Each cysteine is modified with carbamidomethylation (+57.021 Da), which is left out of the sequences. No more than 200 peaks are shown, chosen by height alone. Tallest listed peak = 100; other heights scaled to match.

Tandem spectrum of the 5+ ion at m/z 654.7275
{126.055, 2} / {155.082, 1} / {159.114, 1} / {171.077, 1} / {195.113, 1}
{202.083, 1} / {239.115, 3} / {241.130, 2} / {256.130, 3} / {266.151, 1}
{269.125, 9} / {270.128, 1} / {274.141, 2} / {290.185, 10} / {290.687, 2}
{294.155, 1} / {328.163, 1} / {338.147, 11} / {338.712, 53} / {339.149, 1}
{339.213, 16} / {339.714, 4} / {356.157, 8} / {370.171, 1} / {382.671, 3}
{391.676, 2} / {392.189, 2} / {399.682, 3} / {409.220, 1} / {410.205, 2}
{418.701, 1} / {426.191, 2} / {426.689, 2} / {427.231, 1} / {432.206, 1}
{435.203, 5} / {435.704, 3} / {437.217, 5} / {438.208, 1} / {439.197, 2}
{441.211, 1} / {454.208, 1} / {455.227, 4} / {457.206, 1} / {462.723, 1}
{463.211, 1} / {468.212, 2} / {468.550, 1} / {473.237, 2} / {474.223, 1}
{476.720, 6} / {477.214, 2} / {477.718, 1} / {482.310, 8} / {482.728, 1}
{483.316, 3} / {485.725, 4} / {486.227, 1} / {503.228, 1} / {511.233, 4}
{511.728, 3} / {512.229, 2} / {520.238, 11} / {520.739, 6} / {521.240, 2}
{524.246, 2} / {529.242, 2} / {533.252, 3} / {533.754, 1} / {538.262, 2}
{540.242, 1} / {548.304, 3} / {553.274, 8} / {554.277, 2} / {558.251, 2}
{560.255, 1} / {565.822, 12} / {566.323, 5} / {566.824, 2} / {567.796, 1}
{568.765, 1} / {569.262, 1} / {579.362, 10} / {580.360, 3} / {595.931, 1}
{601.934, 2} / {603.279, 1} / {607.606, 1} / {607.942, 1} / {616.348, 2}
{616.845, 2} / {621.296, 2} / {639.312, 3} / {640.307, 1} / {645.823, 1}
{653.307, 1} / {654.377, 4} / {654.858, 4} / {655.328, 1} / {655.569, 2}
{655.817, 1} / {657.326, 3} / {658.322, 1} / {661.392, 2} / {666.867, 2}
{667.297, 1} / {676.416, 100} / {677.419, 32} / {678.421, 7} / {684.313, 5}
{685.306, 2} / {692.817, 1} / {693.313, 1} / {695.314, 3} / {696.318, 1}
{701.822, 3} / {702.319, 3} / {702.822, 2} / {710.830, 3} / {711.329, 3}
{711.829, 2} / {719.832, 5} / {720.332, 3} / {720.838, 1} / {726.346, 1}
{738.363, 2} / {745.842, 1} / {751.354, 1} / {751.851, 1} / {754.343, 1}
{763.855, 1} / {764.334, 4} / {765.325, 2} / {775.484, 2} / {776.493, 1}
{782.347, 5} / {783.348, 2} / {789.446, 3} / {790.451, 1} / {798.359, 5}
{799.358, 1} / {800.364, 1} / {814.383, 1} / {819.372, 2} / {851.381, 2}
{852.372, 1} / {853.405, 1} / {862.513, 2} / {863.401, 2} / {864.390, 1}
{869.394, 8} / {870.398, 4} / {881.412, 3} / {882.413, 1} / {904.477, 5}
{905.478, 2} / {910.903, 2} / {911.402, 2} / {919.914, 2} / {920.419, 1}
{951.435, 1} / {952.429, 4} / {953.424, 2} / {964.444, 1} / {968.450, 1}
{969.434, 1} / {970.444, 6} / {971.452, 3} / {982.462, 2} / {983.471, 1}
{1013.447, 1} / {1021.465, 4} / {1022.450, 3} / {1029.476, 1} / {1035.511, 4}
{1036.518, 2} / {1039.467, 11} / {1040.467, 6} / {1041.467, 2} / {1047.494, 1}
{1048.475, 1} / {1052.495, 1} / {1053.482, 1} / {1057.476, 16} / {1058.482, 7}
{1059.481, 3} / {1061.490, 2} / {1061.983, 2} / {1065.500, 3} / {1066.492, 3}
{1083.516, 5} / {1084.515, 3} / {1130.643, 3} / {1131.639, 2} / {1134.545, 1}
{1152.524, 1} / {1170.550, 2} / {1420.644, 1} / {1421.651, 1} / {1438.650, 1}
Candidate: THTNVMNATSPPAGSNGNSVTTPGNSVPPPLPR - 0.99
PTMs: none; Calculated monoisotopic mass: 3268.5895 Da; Explained intensity: 68%; Species: Homo sapiens; Observed mass: 3268.601 Da; Residues whose order the peaks leave open: T1-H2, T3-N4, P11-G17, N18-S19, P23-N25, P30-R33
Matched peaks: 676.416: y6+ | 338.712: y6++ | 677.419: y6+ isotope | 1057.476: b10+ | 339.213: y6++ isotope | 565.822: y11++ | 1039.467: b10-H2O+ | 520.238: b10-H2O++ | 579.362: y5+ | 290.185: y5++ | 269.125: PGN internal | 869.394: b8+ | 482.310: y4+ | 553.274: b5+ | 356.157: PGNS internal | 678.421: y6+ 2nd isotope | 1058.482: b10+ isotope | 1040.467: b10-H2O+ isotope | 970.444: b9+ | 520.739: b10-H2O++ isotope | 476.720: b9-H2O++ | 782.347: b16-NH3++ | 798.359: b7+ | 684.313: b6+ | 566.323: y11++ isotope | 435.203: b8++ | 870.398: b8+ isotope | 455.227: PGNSV internal | 952.429: b9-H2O+ | 485.725: b9++ | 339.714: y6++ 2nd isotope | 256.130: TPG internal | 239.115: b2+ | 435.704: b8++ isotope | 1130.643: y11+ | 483.316: y4+ isotope | 971.452: b9+ isotope | 1059.481: b10+ 2nd isotope | 399.682: b7++ | 290.687: y5++ isotope | 477.214: b9-NH3++ | 566.824: y11++ 2nd isotope | 521.240: b10-H2O++ 2nd isotope | 911.402: b19-H2O++ isotope | 410.205: PPAGS internal | 862.513: y8+ | 775.484: y7+ | 851.381: b8-H2O+ | 819.372: b17++ | 910.903: b19-H2O++ | 524.246: PPAGSN internal | 1061.490: b22-H2O++ | 1041.467: b10-H2O+ 2nd isotope | 953.424: b9-H2O+ isotope | 1061.983: b22-H2O++ isotope | 1131.639: y11+ isotope | 616.845: y12++ isotope | 529.242: b10++ | 666.867: y13++ | 919.914: b19++ | 554.277: b5+ isotope | 616.348: y12++ | 195.113: PP internal | 266.151: PPA internal | 454.208: b4+ | 799.358: b7+ isotope | 920.419: b19++ isotope | 776.493: y7+ isotope | 1029.476: a10+ | 486.227: b9++ isotope | 370.171: TPGN internal | 270.128: PGN internal isotope | 477.718: b9-NH3++ isotope | 800.364: b7+ 2nd isotope | 568.765: b11-H2O++ | 155.082: PG internal | 202.083: SN internal | 852.372: b8-NH3+
Apparently also in the isolation window: SSVMDGAIASGVSK/2 at m/z 654.83, with 274.141: b3+ | 548.304: y6+ | 661.392: y7+ | 789.446: y9+ | 904.477: y10+ | 1035.511: y11+

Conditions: organism=Homo sapiens. Cleaved with trypsin. Fragmentation was done with HCD.